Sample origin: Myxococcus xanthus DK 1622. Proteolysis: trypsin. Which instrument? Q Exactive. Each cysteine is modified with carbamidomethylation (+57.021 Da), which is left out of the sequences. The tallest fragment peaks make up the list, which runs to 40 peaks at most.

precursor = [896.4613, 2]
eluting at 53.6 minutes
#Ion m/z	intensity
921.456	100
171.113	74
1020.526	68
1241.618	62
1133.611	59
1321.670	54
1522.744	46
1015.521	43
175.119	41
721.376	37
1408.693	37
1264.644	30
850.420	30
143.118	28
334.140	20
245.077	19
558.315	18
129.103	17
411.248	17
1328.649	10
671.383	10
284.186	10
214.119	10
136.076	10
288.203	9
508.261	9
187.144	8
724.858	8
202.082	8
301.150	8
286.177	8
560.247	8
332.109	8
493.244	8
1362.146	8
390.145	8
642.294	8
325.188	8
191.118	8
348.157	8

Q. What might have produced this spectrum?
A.
1. VAVNSGMLVAEYFHVR	secure, 99%

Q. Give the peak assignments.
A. 136.076 [immonium Y], 143.118 [a2], 171.113 [b2], 175.119 [y1], 202.082 [int. NS], 214.119 [int. VN], 301.150 [int. VNS], 390.145 [int. NSGM], 411.248 [y3], 558.315 [y4], 642.294 [b7-NH3], 721.376 [y5], 850.420 [y6], 921.456 [y7], 1020.526 [y8], 1133.611 [y9], 1264.644 [y10], 1321.670 [y11], 1408.693 [y12], 1522.744 [y13]

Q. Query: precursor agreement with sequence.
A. From the calculated m/z, 896.4642, an error of -3.2 ppm follows.

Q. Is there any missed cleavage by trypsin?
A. The peptide contains none.